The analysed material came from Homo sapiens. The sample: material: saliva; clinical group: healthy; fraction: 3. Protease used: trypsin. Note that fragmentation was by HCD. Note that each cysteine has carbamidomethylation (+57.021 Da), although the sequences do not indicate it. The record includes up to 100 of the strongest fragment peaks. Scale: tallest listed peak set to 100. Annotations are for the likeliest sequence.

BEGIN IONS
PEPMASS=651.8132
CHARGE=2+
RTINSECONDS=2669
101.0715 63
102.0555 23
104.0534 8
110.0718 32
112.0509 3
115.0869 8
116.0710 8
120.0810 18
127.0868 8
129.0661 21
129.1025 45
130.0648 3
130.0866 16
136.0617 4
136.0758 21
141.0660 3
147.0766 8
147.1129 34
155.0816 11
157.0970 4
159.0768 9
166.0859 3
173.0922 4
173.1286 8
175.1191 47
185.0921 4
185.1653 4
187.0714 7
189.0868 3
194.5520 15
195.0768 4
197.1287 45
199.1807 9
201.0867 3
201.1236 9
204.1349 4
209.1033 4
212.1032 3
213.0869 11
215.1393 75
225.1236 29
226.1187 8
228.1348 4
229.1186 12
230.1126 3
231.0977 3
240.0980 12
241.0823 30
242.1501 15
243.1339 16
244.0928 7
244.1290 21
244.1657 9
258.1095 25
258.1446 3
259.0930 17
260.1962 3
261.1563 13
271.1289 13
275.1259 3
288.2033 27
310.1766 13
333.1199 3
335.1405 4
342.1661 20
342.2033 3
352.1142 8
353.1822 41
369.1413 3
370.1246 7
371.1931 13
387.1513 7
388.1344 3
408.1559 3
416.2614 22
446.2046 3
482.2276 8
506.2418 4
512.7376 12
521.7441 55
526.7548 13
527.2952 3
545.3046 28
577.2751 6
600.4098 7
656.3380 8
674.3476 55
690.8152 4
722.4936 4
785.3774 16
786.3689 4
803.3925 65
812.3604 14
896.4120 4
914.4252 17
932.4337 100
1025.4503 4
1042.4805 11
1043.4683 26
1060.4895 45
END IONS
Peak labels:
m/z 101.0715: imm(Q)
m/z 102.0555: a1+
m/z 175.1191: y1+
m/z 215.1393: a2+
m/z 225.1236: b2-H2O+
m/z 230.1126: internal QE-CO
m/z 231.0977: internal EE-CO
m/z 240.0980: internal QE-H2O
m/z 241.0823: internal EE-H2O
m/z 242.1501: internal LQ
m/z 243.1339: b2+
m/z 258.1095: internal QE
m/z 259.0930: internal EE
m/z 288.2033: y2+
m/z 353.1822: b3-H2O+
m/z 369.1413: internal QEE-H2O
m/z 370.1246: internal EEE-H2O
m/z 371.1931: b3+
m/z 387.1513: internal QEE
m/z 388.1344: internal EEE
m/z 416.2614: y3+
m/z 482.2276: b4-H2O+
m/z 521.7441: y8-H2O++
m/z 527.2952: y4-H2O+
m/z 545.3046: y4+
m/z 656.3380: y5-H2O+
m/z 674.3476: y5+
m/z 785.3774: y6-H2O+
m/z 786.3689: y6-NH3+
m/z 803.3925: y6+
m/z 914.4252: y7-H2O+
m/z 932.4337: y7+
m/z 1042.4805: y8-H2O+
m/z 1043.4683: y8-NH3+
m/z 1060.4895: y8+
Peptide matches:
* ELQEEEEQLR [99%]
Modified residues: none | Elemental formula: C53H87N15O23 | Calculated monoisotopic mass: 1301.6099 Da | Precursor error: +1.5 ppm | Share of listed intensity explained: 60% | Source protein: Trichohyalin (TCHH, Q07283) | Position in protein: 270-279 | Taxon: Homo sapiens | Observed mass: 1301.612 Da